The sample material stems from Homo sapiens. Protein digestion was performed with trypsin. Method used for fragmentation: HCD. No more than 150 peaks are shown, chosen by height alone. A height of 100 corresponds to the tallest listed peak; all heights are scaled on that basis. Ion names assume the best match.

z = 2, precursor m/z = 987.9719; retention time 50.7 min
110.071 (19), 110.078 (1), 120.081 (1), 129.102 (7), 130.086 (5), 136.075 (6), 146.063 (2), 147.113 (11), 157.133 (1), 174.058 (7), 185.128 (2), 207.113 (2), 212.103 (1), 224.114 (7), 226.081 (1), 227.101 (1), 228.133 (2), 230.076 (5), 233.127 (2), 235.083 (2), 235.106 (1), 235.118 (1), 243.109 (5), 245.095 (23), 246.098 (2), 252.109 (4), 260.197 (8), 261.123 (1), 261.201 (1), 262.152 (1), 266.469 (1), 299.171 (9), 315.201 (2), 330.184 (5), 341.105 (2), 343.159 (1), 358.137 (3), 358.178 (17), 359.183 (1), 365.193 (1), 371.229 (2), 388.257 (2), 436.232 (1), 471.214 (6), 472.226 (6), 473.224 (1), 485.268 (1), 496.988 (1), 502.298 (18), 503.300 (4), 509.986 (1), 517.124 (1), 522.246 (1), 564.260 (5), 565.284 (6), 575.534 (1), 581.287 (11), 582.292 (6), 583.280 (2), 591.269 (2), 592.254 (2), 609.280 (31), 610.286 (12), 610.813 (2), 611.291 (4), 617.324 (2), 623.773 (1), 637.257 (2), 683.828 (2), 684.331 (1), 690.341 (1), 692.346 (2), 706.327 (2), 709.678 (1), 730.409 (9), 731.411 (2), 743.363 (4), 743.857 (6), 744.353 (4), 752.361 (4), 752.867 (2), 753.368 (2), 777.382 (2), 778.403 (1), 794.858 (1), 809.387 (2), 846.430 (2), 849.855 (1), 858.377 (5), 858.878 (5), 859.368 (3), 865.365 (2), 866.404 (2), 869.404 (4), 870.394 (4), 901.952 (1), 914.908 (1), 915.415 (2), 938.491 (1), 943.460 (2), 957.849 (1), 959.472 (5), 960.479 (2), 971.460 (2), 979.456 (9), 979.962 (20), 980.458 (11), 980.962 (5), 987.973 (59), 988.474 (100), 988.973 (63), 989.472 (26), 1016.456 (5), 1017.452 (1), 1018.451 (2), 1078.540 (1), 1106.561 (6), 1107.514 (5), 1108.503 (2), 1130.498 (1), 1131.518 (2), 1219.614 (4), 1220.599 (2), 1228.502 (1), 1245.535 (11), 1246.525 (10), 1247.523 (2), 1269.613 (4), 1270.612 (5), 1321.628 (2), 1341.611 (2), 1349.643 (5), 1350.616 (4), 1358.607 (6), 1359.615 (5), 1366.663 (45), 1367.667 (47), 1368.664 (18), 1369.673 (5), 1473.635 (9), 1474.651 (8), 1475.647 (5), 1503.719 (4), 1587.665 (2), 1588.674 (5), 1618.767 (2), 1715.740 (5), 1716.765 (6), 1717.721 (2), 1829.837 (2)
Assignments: y1 +K = 147.113 | y2 +I = 260.197 | y3 +Q = 388.257 | y4 +N = 502.298 | y5 +D = 617.324 | y6 +L = 730.409 | y8 +ND = 959.472 | y9 +F = 1106.561 | y10 +Y = 1269.613 | y11 +P = 1366.663 | y11(2+) = 683.828 | y12 +H = 1503.719 | y12(2+) = 752.361 | y13(2+) +N = 809.387 | b1 +(ac)-M = 174.058 | b2 +A = 245.095 | b3 +L = 358.178 | b4 +N = 472.226 | b5 +H = 609.280 | b6 +P = 706.327 | b7 +Y = 869.404 | b8 +F = 1016.456 | b9 +N = 1130.498 | b10 +D = 1245.535 | b11 +L = 1358.607 | b12 +D = 1473.635 | b13 +N = 1587.665 | b14 +Q = 1715.740 | b14(2+) = 858.377 | b15(2+) +I = 914.908 | y1-H2O = 129.102 | y1-NH3 = 130.086 | y3-NH3 = 371.229 | y4-NH3 = 485.268 | y11-NH3 = 1349.643 | y12-H2O(2+) = 743.363 | y12-NH3(2+) = 743.857 | b5-H2O = 591.269 | b5-NH3 = 592.254 | b10-NH3 = 1228.502 | b11-NH3 = 1341.611 | b14-NH3(2+) = 849.855 | a1 = 146.063 | a3 = 330.184 | a5 = 581.287 | a8 = 988.474 | precursor-NH3(2+) = 979.456 | precursor(2+) = 987.973 | internal-AL-CO = 157.133 | internal-AL = 185.128 | internal-NH-CO = 224.114 | internal-LN = 228.133 | internal-ND = 230.076 | internal-PY-CO = 233.127 | internal-HP = 235.118 | internal-NQ = 243.109 | internal-NH = 252.109 | internal-PY = 261.123 | internal-ALN = 299.171 | internal-NDL = 343.159 | internal-DNQ = 358.137 | internal-LNH = 365.193 | internal-ALNH = 436.232 | internal-PYFND = 637.257 | immonium H = 110.071 | immonium F = 120.081 | immonium Y = 136.075 | b2+i = 246.098 | y2+i = 261.201 | b3+i = 359.183 | b4+i = 473.224 | y4+i = 503.300 | a5+i = 582.292 | b5+i = 610.286 | b5+2i = 611.291 | y11(2+)+i = 684.331 | y6+i = 731.411 | y12-NH3(2+)+i = 744.353 | y12(2+)+i = 752.867 | y12(2+)+2i = 753.368 | b14(2+)+i = 858.878 | b15(2+)+i = 915.415 | y8+i = 960.479 | precursor-NH3(2+)+i = 979.962 | precursor-NH3(2+)+2i = 980.458 | precursor-NH3(2+)+3i = 980.962 | a8+i = 989.472 | b8+i = 1017.452 | y10+i = 1270.612 | b11+i = 1359.615 | y11+i = 1367.667 | y11+2i = 1368.664 | y11+3i = 1369.673
Putative IDs: {"(ac)-MALNHPYFNDLDNQIK": "99%"}
PTMs: acetylation on the N-terminus
Calculated mass: 1973.9305 Da
Error: -0.7 ppm
Cleavages seen: 15 of 15
Order not shown by the fragments: none